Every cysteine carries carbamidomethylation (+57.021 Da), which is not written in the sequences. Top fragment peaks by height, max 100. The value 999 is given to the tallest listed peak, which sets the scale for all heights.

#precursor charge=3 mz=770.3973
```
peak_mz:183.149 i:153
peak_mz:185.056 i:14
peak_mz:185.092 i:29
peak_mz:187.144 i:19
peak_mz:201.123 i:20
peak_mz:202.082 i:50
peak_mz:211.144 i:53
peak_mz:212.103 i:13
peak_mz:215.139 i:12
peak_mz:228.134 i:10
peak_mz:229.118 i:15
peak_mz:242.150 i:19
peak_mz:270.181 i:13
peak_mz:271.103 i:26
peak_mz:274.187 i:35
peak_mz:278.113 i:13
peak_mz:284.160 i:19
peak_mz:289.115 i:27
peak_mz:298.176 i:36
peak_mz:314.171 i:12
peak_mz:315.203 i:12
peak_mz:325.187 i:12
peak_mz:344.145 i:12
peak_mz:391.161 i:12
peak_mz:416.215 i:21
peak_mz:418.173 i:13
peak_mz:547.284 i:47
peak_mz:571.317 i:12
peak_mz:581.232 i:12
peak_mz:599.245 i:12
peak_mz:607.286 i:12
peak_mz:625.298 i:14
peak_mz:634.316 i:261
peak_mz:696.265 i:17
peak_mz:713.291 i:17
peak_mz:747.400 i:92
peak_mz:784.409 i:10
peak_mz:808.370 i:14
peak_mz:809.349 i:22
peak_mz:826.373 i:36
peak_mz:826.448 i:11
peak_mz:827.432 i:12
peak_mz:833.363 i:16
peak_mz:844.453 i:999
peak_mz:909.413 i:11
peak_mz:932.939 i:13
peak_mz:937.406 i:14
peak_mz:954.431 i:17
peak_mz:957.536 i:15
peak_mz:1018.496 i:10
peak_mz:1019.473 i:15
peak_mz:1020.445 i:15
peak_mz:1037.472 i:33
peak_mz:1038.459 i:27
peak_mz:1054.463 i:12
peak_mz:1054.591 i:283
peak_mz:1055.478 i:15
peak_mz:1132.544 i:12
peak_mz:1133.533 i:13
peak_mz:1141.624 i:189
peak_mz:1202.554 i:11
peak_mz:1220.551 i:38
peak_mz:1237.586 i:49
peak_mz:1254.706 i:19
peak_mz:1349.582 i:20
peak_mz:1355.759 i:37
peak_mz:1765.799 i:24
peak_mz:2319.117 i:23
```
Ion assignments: 844.453 (y8), 1054.591 (y10), 634.316 (y6), 1141.624 (y11), 183.149 (int(PI-CO)), 747.400 (y7), 211.144 (int(PI)), 202.082 (b2), 1237.586 (b11-H2O), 547.284 (y5), 1355.759 (y13), 826.373 (b7), 298.176 (int(ISP)), 274.187 (y2), 1037.472 (b9-H2O), 185.092 (int(SP)), 1038.459 (b9-NH3), 289.115 (b3), 271.103 (b3-H2O), 809.349 (b7-NH3), 201.123 (int(IS)), 1254.706 (y12), 187.144 (int(TI-CO)), 242.150 (int(LQ)), 954.431 (b8), 696.265 (b6-NH3), 713.291 (b6), 229.118 (int(EV)), 957.536 (y9), 1055.478 (b9), 185.056 (b2-NH3), 937.406 (b8-NH3), 808.370 (b7-H2O), 418.173 (b4-H2O), 278.113 (int(YN)), 581.232 (b5-H2O), 827.432 (y8-NH3), 599.245 (b5), 215.139 (int(TI)), 571.317 (y11^2), 826.448 (y8-H2O), 228.134 (int(NL))
Match: SNSFYNLQTISPIPISGSEVR (0.99)
Modified residues: none
Molecular formula: C102H161N27O34
Monoisotopic mass: 2308.1699 Da
Mass error: +0.1 ppm
Share of listed intensity explained: 88%
Bond coverage: 15 of 20
Protein: Protein MLF3 (MLF3, P32047)
Organism: Saccharomyces cerevisiae
Precursor neutral mass: 2308.170 Da

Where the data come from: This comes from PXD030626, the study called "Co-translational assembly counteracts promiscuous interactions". Organism: Saccharomyces cerevisiae. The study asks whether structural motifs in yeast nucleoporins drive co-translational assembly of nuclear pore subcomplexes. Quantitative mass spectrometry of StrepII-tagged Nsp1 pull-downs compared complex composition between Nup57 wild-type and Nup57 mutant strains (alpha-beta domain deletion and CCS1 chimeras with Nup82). Protease for the digest: trypsin. Note that the instrument was Orbitrap Fusion Lumos. Note that fragments of known charge are reported as if singly charged.